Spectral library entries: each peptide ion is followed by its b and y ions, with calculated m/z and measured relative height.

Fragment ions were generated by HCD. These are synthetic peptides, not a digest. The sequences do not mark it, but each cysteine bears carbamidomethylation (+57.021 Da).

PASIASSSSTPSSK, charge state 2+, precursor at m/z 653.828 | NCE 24
147.113 | 4% [y1];
169.097 | 47% [b2];
234.145 | 5% [y2];
256.129 | 39% [b3];
321.177 | 2% [y3];
369.213 | 41% [b4];
418.230 | 42% [y4];
440.250 | 38% [b5];
519.277 | 10% [y5];
527.282 | 12% [b6];
569.783 | 2% [y12^2];
605.302 | 2% [y13^2];
606.309 | 12% [y6];
614.314 | 4% [b7];
693.341 | 17% [y7];
701.346 | 2% [b8];
780.373 | 29% [y8];
788.378 | 2% [b9];
867.405 | 82% [y9];
889.426 | 8% [b10];
938.443 | 100% [y10];
1051.527 | 18% [y11];
1138.559 | 54% [y12];
1209.596 | 14% [y13]

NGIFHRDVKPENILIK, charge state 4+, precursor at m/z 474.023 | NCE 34
147.113 | 100% [y1];
172.072 | 28% [b2];
187.144 | 7% [y3^2];
260.197 | 40% [y2];
285.156 | 8% [b3];
373.281 | 23% [y3];
413.755 | 41% [y7^2];
442.270 | 12% [y11^3];
477.803 | 7% [y8^2];
486.365 | 7% [y4];
487.956 | 36% [y12^3];
527.337 | 15% [y9^2];
534.291 | 5% [b9^2];
536.979 | 83% [y13^3];
545.298 | 8% [b14^3];
593.681 | 20% [y15^3];
600.408 | 9% [y5];
647.339 | 9% [b11^2];
704.360 | 10% [b12^2];
729.451 | 8% [y6];
760.902 | 8% [b13^2];
804.965 | 13% [y13^2];
817.444 | 7% [b14^2];
826.503 | 67% [y7];
840.411 | 4% [b7];
1067.574 | 5% [b9]

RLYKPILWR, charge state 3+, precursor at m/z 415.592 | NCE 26
175.119 | 8% [y1];
237.645 | 1% [y3^2];
270.192 | 7% [b2];
281.179 | 4% [b4^2];
329.705 | 34% [b5^2];
342.713 | 94% [y5^2];
361.198 | 22% [y2];
386.247 | 22% [b6^2];
406.761 | 1% [y6^2];
433.256 | 47% [b3];
442.789 | 5% [b7^2];
474.282 | 96% [y3];
535.829 | 1% [b8^2];
544.834 | 2% [y8^2];
561.351 | 100% [b4];
587.366 | 42% [y4];
684.419 | 66% [y5];
771.488 | 1% [b6];
812.514 | 1% [y6]